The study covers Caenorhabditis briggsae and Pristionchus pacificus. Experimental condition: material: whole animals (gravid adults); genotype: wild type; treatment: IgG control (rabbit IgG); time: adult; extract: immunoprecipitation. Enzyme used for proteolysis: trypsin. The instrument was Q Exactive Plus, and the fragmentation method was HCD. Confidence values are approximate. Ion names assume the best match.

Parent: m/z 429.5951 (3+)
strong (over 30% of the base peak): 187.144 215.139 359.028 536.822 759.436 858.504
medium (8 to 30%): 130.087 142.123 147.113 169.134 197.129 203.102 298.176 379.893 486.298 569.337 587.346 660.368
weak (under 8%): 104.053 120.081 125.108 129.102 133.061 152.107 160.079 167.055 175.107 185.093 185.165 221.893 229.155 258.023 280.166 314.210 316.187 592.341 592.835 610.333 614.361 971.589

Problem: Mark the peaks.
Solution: 147.113 -> y1+, 660.368 -> y5+, 759.436 -> y6+, 858.504 -> y7+, 971.589 -> y8+, 486.298 -> y8++, 536.822 -> y9++, 587.346 -> y10++, 215.139 -> b2+, 316.187 -> b3+, 129.102 -> y1-H2O+, 130.087 -> y1-NH3+, 197.129 -> b2-H2O+, 298.176 -> b3-H2O+, 187.144 -> a2+, 175.107 -> internal TT-CO, 185.093 -> internal TT-H2O, 203.102 -> internal TT, 314.210 -> internal TIV

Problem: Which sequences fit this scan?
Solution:
1. LTTIVVDRLEK	very high